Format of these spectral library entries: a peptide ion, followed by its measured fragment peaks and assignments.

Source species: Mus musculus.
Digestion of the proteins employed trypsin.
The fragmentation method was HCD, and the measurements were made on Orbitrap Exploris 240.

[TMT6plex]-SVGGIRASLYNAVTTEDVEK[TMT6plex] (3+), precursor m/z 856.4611
120.079,108;
136.074,247 [immonium Y];
176.157,97;
188.157,90;
203.099,116 [internal-TT];
218.146,93;
228.101,107;
230.167,1000 [cleaved tag];
248.177,138;
317.197,240 [b1];
329.176,90;
376.270,537 [y1];
400.246,108 [b6²⁺];
416.264,123 [b2];
427.251,98 [b7-NH3²⁺];
461.761,73;
505.310,517 [y2];
521.823,90;
530.304,101 [b4];
535.820,91 [b9²⁺];
575.279,73;
603.355,130;
604.377,784 [y3];
617.351,83 [b10²⁺];
643.389,151 [b5];
660.374,150;
674.371,847 [b11²⁺];
695.891,570;
701.376,83 [b12-NH3²⁺];
709.889,791 [b12²⁺];
719.401,448 [y4];
745.426,127;
745.930,141;
759.422,347 [b13²⁺];
782.459,130 [b6-NH3];
787.937,82;
800.940,121 [b14-H2O²⁺];
809.948,143 [b14²⁺];
810.446,156 [b14²⁺+i];
830.437,89 [y5-H2O];
848.440,279 [y5];
850.788,137 [p-NH3³⁺];
853.495,117 [b7-NH3];
922.516,122;
940.528,156 [b8-NH3];
949.485,362 [y6];
973.998,86;
982.499,376 [b17²⁺];
1032.534,119;
1050.532,542 [y7];
1053.607,117 [b9-NH3];
1126.590,80;
1149.603,137 [y8];
1197.114,142;
1205.120,332;
1205.622,534;
1220.635,81 [y9];
1347.732,106 [b11];
1390.775,198 [a12];
1418.776,149 [b12];
1489.844,95 [a13];
1490.846,110 [a13+i];
1517.839,72 [b13];
1518.845,94 [b13+i]
Match probability: 99%